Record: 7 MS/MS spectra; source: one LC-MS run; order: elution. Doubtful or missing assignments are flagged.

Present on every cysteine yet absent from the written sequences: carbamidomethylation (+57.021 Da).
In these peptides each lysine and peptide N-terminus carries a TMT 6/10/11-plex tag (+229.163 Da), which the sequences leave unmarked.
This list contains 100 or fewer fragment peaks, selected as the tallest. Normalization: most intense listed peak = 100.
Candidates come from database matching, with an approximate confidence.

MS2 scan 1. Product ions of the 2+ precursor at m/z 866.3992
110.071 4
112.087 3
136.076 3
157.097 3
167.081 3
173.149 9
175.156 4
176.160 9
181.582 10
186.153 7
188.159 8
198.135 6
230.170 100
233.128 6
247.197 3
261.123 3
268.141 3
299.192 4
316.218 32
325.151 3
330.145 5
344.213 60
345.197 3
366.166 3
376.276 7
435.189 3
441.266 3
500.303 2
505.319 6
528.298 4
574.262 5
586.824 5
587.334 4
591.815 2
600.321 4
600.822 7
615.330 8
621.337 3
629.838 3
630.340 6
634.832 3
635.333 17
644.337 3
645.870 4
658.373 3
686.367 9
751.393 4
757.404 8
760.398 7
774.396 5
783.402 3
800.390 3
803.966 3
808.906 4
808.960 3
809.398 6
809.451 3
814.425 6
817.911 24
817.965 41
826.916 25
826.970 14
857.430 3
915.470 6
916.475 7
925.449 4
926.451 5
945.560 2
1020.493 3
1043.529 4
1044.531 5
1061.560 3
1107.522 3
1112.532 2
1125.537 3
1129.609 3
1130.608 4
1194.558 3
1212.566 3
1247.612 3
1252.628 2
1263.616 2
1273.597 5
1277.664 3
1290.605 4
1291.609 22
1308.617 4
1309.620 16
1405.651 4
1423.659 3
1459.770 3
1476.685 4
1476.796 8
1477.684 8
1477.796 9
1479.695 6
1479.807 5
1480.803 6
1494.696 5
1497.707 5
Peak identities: y3 +PYS (366.166); b1 +N (344.213); b2 +P (441.266); b3 +S (528.298); b4 +S (615.330); b5 +A (686.367); b6 +A (757.404); b7 +G (814.425); b8 +T (915.470); b9 +Q (1043.529); b10^2 +R (600.321); y4-98 (435.189); y13-98 (1290.605); b11-98^2 (634.832); a1 (316.218); a3 (500.303); a4 (587.334); a5 (658.373); immonium R-17 (112.087); immonium Y (136.076); whole tag (230.170); b8 isotope (916.475); b9 isotope (1044.531)
Sequences that fit:
- NPSSAAGTQRS[Phospho]PYS (0.99)
Theoretical neutral mass: 1730.7828 Da
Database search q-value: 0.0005
Residues whose order the peaks leave open: P12-S14

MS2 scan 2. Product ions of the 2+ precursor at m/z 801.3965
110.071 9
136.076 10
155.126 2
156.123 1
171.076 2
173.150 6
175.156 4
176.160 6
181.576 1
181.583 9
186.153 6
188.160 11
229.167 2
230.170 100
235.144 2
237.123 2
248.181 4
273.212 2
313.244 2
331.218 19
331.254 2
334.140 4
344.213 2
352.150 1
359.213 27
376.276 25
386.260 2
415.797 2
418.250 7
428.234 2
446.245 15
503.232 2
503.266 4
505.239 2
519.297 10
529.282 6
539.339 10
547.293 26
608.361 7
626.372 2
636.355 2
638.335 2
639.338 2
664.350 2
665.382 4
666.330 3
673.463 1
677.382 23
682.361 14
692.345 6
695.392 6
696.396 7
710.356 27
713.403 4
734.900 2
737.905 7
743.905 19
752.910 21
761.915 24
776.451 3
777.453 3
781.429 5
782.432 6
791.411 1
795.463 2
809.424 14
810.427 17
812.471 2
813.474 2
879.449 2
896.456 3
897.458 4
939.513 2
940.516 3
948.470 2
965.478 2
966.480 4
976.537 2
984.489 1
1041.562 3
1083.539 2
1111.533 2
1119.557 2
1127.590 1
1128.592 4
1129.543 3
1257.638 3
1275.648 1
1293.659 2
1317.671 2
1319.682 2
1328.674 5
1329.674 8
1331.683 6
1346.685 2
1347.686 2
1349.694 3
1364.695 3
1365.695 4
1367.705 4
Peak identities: y1 +K (376.276); y2 +Y (539.339); b1 +E (359.213); b2 +S (446.245); b3 +T (547.293); b4 +Y (710.356); b5 +V (809.424); b6 +S (896.456); y3-98 (608.361); y4-98 (695.392); b2-18 (428.234); b3-18 (529.282); b4-18 (692.345); b5-18 (791.411); b7-98 (965.478); a1 (331.218); a2 (418.250); a3 (519.297); a4 (682.361); a5 (781.429); internal STY-18 (334.140); internal STY (352.150); immonium Y (136.076); whole tag (230.170)
Sequences that fit:
- ESTYVSS[Phospho]YK (0.80)
- ESTYVS[Phospho]SYK (0.15)
Localization is not certain.

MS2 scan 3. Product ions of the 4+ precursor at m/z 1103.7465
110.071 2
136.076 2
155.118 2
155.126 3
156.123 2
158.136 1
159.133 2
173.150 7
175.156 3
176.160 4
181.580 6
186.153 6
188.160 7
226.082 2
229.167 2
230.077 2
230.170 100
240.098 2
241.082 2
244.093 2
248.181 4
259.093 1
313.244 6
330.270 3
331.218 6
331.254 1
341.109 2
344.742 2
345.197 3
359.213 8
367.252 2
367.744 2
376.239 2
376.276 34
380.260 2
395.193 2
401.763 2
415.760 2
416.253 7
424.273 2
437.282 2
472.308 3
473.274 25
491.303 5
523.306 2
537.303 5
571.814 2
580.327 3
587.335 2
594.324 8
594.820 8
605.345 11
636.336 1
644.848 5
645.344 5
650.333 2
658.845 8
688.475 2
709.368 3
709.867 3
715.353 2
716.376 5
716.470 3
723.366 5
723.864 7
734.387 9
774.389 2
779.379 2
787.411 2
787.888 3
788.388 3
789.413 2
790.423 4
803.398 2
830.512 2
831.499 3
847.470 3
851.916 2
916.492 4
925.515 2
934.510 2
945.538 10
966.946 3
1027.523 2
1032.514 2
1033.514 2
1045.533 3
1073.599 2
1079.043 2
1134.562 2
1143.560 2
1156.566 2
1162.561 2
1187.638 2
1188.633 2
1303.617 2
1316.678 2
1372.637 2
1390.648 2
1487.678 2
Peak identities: y1 +K (376.276); y2 +D (491.303); y3 +N (605.345); y4 +E (734.387); y5 +I (847.470); b1 +E (359.213); b2 +K (716.470); b3 +N (830.512); b3^2 (415.760); b4 +D (945.538); b4^2 (473.274); b5 +Q (1073.599); b5^2 (537.303); b6 +N (1187.638); b6^2 (594.324); b7 +E (1316.678); b7^2 (658.845); b8^2 +E (723.366); b9^2 +E (787.888); b10^2 +Q (851.916); y3-18 (587.335); y4-18 (716.376); y6-98 (916.492); y7-98 (1045.533); y9-98 (1303.617); y10-98 (1390.648); b7-17^2 (650.333); b9-17^2 (779.379); a1 (331.218); a2 (688.475); whole tag (230.170); b8^2 isotope (723.864); b9^2 isotope (788.388); b6 isotope (1188.633)
Sequences that fit:
- EKNDQNEEEQNDEPT[Phospho]NKNSEEES[Phospho]IENDK (0.50)
- EKNDQNEEEQNDEPTNKNS[Phospho]EEES[Phospho]IENDK (0.30)
- EKNDQNEEEQNDEPT[Phospho]NKNS[Phospho]EEESIENDK (0.15)
Localization is not certain.

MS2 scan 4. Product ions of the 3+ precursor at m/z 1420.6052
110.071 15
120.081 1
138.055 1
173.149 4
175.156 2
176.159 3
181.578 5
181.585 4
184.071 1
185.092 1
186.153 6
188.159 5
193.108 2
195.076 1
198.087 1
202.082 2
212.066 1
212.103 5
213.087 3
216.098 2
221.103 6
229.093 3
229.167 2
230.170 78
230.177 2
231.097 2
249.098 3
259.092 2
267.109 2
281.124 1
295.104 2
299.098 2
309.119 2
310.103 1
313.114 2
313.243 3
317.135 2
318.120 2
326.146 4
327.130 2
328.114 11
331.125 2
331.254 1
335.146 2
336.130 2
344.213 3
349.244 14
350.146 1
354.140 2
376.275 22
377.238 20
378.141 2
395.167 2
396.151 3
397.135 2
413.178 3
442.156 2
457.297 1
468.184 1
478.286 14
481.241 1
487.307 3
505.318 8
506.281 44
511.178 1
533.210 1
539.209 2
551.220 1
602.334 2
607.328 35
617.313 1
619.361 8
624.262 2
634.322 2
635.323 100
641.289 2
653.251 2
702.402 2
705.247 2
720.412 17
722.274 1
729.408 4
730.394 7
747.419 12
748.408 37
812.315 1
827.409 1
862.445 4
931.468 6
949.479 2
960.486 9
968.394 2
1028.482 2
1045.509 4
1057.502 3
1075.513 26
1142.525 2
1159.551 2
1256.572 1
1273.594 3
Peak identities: y1 +K (376.275); y2 +E (505.318); y3 +N (619.361); y4 +Q (747.419); y5 +D (862.445); b1 +F (377.238); b2 +E (506.281); b3 +E (635.323); b4 +I (748.408); b6 +PD (960.486); b7 +D (1075.513); y2-18 (487.307); y3-17 (602.334); y4-18 (729.408); y6-98 (931.468); y7-98 (1045.509); y8-98 (1159.551); y9-98 (1273.594); b3-18 (617.313); b4-18 (730.394); b7-18 (1057.502); a1 (349.244); a2 (478.286); a3 (607.328); a4 (720.412); internal NS-18 (184.071); internal PD-28 (185.092); internal NT-18 (198.087); internal NS (202.082); internal PN (212.103); internal PD (213.087); internal NT (216.098); internal NN (229.093); internal TE (231.097); internal EH-18 (249.098); internal EE (259.092); internal EH (267.109); internal DNT-18 (313.114); internal PNN (326.146); internal DPN (327.130); internal PDD (328.114); internal DNT (331.125); internal SEH-18 (336.130); internal SEH (354.140); internal PNNS (413.178); internal DDPN (442.156); internal NSEH (468.184); internal PDDPN (539.209); internal PNNSLD (641.289); internal PDDPNN (653.251); immonium H (110.071); immonium F (120.081); whole tag (230.170)
Sequences that fit:
- FEEIPDDPNNSLDNTENSEHM[Oxidation]NTNNNS[Phospho]DQNEK (0.85)
- other (0.15)
Theoretical neutral mass: 4258.7912 Da
Residues whose order the peaks leave open: P5-D6, P8-S27

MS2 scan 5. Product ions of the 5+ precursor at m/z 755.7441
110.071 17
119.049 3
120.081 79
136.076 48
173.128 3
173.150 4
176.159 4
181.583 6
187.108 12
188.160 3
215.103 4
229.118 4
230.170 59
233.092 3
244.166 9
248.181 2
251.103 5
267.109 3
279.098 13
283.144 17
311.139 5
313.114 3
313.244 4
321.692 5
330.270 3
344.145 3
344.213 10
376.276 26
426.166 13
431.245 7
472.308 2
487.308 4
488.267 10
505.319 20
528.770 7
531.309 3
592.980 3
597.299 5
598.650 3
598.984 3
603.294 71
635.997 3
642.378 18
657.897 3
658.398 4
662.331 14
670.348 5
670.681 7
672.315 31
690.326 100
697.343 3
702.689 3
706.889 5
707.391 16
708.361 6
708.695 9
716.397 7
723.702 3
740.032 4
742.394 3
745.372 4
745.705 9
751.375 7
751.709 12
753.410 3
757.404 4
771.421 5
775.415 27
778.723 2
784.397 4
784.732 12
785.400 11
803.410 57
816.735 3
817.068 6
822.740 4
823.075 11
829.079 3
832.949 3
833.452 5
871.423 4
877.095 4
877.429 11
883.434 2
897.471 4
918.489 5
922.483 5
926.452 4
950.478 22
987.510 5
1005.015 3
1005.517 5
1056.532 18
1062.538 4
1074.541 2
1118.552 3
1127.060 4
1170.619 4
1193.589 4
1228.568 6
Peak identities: y1 +K (376.276); y2 +E (505.319); y3 +H (642.378); y3^2 (321.692); y4 +E (771.421); y5 +F (918.489); y6 +S (1005.517); b1 +N (344.213); b2 +S (431.245); b3 +G (488.267); b4 +D (603.294); b5 +S (690.326); b6 +I (803.410); b7 +F (950.478); b9 +YD (1228.568); y2-18 (487.308); y4-18 (753.410); y6-18 (987.510); y7-98 (1074.541); b5-18 (672.315); b6-18 (785.400); a5 (662.331); a6 (775.415); a7 (922.483); internal DV-28 (187.108); internal DV (215.103); internal VE (229.118); internal YD-28 (251.103); internal EH (267.109); internal YD (279.098); internal FY-28 (283.144); internal FY (311.139); internal DVE (344.145); internal FYD (426.166); internal NK (472.308); immonium H (110.071); immonium F (120.081); immonium Y (136.076); whole tag (230.170)
Sequences that fit:
- NSGDSIFYDVENS[Phospho]QENKHS[Phospho]SFEHEK (0.65)
- NSGDSIFYDVENS[Phospho]QENKHSS[Phospho]FEHEK (0.20)
- NSGDSIFYDVENSQENKHS[Phospho]S[Phospho]FEHEK (0.10)
Localization is not certain.

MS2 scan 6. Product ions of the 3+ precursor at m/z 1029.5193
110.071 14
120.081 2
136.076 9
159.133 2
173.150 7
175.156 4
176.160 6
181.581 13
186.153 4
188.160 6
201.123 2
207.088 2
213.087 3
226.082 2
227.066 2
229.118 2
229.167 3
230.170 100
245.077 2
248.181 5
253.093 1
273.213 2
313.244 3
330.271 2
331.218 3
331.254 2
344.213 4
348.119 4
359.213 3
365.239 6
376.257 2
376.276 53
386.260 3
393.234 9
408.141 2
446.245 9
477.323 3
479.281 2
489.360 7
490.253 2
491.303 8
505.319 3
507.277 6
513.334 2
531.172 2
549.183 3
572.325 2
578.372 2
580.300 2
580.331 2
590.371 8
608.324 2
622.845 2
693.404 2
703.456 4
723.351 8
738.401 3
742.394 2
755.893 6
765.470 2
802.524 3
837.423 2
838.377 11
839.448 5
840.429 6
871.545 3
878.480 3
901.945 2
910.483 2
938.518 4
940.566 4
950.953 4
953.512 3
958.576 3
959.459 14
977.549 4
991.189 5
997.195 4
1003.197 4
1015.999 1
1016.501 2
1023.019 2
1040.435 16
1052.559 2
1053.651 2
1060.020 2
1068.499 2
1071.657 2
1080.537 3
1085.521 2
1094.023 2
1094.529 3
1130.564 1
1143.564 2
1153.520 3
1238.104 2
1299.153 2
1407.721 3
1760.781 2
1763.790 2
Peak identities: y1 +K (376.276); y2 +D (491.303); y3 +V (590.371); y4 +I (703.456); y5 +V (802.524); b1 +Y (393.234); b2 +N (507.277); b3 +T (608.324); b4 +D (723.351); b5 +D (838.377); b7 +SD (1040.435); b8 +I (1153.520); b9^2 +K (755.893); b10^2 +Y (837.423); b11^2 +E (901.945); b12^2 +D (959.459); b13^2 +I (1015.999); y6-98 (871.545); y7-98 (958.576); y8-98 (1071.657); b2-17 (490.253); b12-17^2 (950.953); b15-98^2 (1094.023); b16-98^2 (1143.564); a1 (365.239); a2 (479.281); a3 (580.331); internal YED (408.141); immonium Y (136.076); whole tag (230.170); b13^2 isotope (1016.501); b15-98^2 isotope (1094.529)
Sequences that fit:
- YNTDDSDIKYEDISS[Phospho]VIVDK (0.75)
- YNTDDSDIKYEDIS[Phospho]SVIVDK (0.25)
Localization is not certain.

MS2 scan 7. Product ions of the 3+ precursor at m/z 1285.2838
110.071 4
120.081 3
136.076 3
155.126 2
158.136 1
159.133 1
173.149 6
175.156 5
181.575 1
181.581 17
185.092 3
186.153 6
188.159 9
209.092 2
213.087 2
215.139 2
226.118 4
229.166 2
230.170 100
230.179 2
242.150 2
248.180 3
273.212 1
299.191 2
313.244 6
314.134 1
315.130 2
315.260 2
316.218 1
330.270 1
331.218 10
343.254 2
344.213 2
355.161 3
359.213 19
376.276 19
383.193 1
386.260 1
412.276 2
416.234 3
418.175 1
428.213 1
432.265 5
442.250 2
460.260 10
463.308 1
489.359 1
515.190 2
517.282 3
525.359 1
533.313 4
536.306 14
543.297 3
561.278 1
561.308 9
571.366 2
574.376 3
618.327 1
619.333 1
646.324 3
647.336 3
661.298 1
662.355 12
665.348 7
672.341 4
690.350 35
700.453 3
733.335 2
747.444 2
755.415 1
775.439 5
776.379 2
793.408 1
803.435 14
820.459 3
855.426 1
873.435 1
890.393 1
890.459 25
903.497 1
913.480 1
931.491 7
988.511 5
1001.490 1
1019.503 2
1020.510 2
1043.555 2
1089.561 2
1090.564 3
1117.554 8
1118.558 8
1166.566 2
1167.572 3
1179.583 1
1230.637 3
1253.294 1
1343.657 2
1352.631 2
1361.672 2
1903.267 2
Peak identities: y1 +K (376.276); y2 +C (536.306); y3 +E (665.348); y4 +Q (793.408); y5 +P (890.459); y6 +E (1019.503); y7 +F (1166.566); y9 +AD (1352.631); b1 +E (359.213); b2 +T (460.260); b3 +T (561.308); b4 +E (690.350); b5 +I (803.435); b6 +Q (931.491); b7 +G (988.511); b8 +E (1117.554); b9 +I (1230.637); b10 +M (1361.672); y3-18 (647.336); y4-17 (776.379); y5-17 (873.435); y6-18 (1001.490); b2-18 (442.250); b3-18 (543.297); b4-18 (672.341); b6-18 (913.480); a1 (331.218); a2 (432.265); a3 (533.313); a4 (662.355); a5 (775.439); a6 (903.497); a8 (1089.561); internal PQ (226.118); internal IQ (242.150); internal QGE (315.130); internal EPQ (355.161); internal EIQG (428.213); internal PQEC (515.190); immonium F (120.081); whole tag (230.170); y6 isotope (1020.510); a8 isotope (1090.564); b8 isotope (1118.558); y7 isotope (1167.572)
Sequences that fit:
- ETTEIQGEIMGETKSS[Phospho]IEADFEPQECK (0.45)
- ETTEIQGEIMGETKS[Phospho]SIEADFEPQECK (0.35)
- ETTEIQGEIMGET[Phospho]KSSIEADFEPQECK (0.20)
Localization is not certain.

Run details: Species: Plasmodium falciparum 3D7. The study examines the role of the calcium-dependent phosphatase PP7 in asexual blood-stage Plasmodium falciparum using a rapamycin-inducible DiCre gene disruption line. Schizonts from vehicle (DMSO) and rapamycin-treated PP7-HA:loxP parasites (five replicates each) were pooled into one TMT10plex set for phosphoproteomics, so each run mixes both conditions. Conditions of this sample: strain: 3D7 DiCre PP7-HA:loxP; material: schizonts (saponin-lysed parasite pellet); medium: RPMI 1640 with Albumax II in human erythrocytes; extract: SMOAC phosphopeptide enrichment, basic reversed-phase fractionation; tmt channels: vehicle (DMSO) vs rapamycin-induced PP7 disruption, 5 each; fraction: fraction 4. The digest was prepared with trypsin. The fragmentation method was HCD, and the measurements were made on Orbitrap Eclipse.